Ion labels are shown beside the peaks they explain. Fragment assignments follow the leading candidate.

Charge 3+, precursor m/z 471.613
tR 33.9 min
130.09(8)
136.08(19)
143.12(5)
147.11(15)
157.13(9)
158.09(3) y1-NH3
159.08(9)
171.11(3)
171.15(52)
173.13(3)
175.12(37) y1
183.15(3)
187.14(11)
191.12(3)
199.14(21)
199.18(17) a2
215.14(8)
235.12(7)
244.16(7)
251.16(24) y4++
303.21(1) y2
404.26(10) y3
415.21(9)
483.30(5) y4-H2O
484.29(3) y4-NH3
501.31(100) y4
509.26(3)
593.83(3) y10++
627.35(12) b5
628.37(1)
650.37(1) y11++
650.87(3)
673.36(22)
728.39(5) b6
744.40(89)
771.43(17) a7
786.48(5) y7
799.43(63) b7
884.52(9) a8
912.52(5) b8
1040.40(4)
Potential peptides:
  LIERN[Deamidated]TAIPTKR: firm
Modifications: deamidation on N5 | Share of listed intensity explained: 50% | Bonds covered: 9 of 11 | Observed mass: 1411.817 Da

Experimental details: Protein digestion was performed with trypsin. The instrument in this experiment was Q Exactive.